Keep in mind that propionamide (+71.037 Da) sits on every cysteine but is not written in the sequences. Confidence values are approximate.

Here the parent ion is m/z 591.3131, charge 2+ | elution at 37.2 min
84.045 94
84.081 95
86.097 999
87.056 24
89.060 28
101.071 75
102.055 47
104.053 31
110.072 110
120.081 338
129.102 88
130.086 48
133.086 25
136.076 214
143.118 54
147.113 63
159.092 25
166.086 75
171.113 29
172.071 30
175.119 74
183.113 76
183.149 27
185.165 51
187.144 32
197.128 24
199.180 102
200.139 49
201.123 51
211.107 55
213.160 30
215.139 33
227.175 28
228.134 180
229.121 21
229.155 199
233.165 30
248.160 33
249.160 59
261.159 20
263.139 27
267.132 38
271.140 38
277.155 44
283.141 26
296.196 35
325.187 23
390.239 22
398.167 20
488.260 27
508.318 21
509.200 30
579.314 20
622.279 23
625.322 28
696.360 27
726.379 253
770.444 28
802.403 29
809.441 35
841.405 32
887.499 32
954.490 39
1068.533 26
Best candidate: VCVLAHHFGK - 0.60; else anything else - 0.40
Neutral mass: 1180.612 Da
Explained peaks: imm. L/I (86.097), imm. F (120.081), imm. H (110.072), imm. K-NH3 (84.081), y1-H2O (129.102), y1 (147.113), y1-NH3 (130.086), y7 (809.441), y5 (625.322), y4 (488.260), y6 (696.360)

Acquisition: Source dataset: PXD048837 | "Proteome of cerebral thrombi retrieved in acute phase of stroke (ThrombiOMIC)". Species of origin: Homo sapiens. The sample: material: cerebral thrombus; clinical group: acute ischemic stroke with large vessel occlusion; treatment: mechanical thrombectomy; extract: gel portion 130-40 kDa, in-gel tryptic digest. Digest: trypsin. The instrument in this experiment was Q Exactive; ions were fragmented by HCD.